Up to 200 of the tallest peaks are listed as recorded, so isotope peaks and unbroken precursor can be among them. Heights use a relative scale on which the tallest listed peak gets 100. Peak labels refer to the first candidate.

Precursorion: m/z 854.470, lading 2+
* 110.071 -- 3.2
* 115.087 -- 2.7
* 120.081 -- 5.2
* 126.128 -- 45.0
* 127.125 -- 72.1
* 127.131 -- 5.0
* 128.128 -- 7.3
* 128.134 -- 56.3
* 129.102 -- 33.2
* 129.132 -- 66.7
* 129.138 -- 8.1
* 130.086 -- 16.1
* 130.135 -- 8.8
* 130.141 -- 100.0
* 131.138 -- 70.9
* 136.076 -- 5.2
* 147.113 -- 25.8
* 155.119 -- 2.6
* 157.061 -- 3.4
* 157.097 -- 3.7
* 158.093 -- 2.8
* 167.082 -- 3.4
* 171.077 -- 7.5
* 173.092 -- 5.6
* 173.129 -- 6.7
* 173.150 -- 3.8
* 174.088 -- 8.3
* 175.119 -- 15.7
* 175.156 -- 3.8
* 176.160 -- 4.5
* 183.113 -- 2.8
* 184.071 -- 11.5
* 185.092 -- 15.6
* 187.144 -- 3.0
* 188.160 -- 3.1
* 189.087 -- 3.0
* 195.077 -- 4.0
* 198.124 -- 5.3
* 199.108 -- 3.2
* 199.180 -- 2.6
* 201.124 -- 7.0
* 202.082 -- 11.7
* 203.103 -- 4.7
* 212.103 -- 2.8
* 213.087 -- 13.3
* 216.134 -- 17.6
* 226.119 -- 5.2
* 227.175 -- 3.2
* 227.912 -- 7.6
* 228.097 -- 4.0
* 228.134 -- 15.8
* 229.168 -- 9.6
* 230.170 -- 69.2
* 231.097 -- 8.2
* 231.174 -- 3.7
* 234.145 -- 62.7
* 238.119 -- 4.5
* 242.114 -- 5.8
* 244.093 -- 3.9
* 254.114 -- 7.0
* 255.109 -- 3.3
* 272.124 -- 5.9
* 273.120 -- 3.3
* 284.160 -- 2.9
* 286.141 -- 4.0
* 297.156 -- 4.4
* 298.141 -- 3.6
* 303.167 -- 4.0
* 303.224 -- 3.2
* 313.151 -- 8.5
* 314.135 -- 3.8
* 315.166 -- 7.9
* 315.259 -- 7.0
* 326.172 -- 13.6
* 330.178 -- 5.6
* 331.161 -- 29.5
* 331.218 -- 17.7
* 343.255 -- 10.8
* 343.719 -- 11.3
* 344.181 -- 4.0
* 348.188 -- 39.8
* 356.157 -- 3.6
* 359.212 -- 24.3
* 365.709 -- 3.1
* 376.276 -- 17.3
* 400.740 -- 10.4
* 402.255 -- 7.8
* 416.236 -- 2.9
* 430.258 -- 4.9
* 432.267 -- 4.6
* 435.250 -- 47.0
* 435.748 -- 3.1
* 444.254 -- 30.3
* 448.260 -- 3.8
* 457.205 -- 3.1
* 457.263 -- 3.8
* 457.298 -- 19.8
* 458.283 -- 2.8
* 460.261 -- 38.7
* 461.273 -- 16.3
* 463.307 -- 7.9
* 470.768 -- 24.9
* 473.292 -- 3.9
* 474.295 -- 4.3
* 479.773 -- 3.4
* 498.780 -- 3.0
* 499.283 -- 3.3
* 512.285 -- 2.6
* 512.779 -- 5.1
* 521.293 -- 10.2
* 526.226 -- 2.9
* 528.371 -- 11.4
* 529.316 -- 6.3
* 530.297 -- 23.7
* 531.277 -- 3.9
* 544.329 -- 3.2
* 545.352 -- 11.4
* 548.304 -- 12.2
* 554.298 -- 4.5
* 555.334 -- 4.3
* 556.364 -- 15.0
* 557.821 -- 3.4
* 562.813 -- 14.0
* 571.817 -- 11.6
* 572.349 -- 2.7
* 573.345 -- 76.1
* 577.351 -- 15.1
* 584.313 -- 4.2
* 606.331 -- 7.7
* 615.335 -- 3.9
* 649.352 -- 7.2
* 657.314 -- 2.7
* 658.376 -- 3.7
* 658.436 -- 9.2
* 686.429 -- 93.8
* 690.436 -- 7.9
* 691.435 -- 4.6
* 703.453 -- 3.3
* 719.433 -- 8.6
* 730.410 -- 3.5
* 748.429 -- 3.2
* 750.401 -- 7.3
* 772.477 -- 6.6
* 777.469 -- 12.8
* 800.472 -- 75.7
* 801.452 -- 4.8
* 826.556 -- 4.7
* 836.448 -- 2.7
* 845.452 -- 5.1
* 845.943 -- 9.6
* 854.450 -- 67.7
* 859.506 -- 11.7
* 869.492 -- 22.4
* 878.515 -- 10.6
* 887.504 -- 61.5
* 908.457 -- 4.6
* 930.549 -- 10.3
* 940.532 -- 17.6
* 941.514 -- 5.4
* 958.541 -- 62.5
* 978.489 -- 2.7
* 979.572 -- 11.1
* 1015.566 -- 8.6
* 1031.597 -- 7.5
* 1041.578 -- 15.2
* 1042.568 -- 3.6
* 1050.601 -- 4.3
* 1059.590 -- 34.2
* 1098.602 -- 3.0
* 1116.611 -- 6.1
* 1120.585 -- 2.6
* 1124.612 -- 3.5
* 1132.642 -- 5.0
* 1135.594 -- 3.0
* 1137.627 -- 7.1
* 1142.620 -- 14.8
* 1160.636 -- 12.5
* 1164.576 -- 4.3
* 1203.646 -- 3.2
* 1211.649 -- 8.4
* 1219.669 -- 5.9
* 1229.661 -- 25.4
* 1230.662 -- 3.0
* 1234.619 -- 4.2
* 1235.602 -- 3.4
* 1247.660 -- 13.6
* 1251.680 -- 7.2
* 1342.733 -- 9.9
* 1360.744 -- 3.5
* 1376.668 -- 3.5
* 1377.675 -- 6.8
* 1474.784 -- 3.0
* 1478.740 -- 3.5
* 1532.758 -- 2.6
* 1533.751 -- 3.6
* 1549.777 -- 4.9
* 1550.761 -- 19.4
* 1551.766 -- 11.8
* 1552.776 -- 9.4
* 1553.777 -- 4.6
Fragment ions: y1 +K[+229.1629] at 376.276 | y2 +S at 463.307 | y3 +N at 577.351 | y4 +L at 690.436 | y5 +S at 777.469 | y6 +T at 878.515 | y7 +T at 979.572 | y8 +A at 1050.601 | y9 +S at 1137.627 | y10 +N at 1251.680 | b2 +ET at 231.097 | b3 +L at 344.181 | b4 +L at 457.263 | b2-H2O at 213.087 | b3-H2O at 326.172 | a2 at 203.103 | whole tag at 230.170 | reporter at 126.128 | reporter at 127.125 | reporter at 127.131 | reporter at 128.128 | reporter at 128.134 | reporter at 129.132 | reporter at 129.138 | reporter at 130.135 | reporter at 130.141 | reporter at 131.138 | whole tag M+1 at 231.174 | y4 M+1 at 691.435
Leading candidate: ETLLNSATTSLNSK[+229.1629] 90%
Modified residues: a TMT 6/10/11-plex tag on K14 | Monoisotopic mass: 1706.9253 Da | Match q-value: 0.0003 | Protein: T-complex protein 1 subunit delta (CCT4, P50991) | Location: 161-174 | Species: Homo sapiens

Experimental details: The sample comes from Homo sapiens. Experimental condition: strain: HEK293; material: cell lysate; treatment: anti-myc co-immunoprecipitation (PMP22 bait); extract: anti-myc immunoprecipitate; method: TMT 6-plex, MudPIT LC-MS/MS. Proteolytic enzyme: trypsin. MS2 fragmentation method: HCD.